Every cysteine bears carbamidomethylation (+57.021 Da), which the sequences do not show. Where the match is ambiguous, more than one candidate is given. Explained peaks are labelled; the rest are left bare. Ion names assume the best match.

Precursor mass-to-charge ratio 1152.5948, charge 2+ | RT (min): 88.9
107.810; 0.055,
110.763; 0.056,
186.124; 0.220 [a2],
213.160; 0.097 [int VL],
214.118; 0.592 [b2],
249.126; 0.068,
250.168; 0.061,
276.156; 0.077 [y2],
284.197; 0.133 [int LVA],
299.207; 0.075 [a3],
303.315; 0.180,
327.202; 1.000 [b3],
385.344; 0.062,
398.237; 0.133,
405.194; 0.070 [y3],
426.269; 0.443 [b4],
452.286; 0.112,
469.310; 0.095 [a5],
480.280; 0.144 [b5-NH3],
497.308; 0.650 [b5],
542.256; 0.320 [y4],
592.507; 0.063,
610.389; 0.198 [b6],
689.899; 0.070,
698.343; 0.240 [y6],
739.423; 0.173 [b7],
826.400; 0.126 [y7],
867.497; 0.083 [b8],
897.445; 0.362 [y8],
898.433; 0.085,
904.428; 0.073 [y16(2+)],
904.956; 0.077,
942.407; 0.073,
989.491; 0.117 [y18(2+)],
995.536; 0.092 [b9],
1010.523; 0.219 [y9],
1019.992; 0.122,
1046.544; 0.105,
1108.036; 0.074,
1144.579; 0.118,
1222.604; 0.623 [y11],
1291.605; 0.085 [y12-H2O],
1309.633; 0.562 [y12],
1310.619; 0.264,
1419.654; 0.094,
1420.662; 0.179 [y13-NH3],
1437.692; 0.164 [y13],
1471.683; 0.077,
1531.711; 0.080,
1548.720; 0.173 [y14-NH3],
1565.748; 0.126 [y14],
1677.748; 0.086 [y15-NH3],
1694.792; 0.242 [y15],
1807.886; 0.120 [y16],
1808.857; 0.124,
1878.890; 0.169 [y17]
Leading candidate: NVLVAIEQQSPDIAQGVHEEK
Probability: 0.99
Modifications: none
Calculated monoisotopic mass: 2303.1757 Da
Bond coverage: 16 of 20
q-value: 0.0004
Observed mass: 2303.175 Da

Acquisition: The sample was digested using trypsin. Spectra were acquired by HCD fragmentation.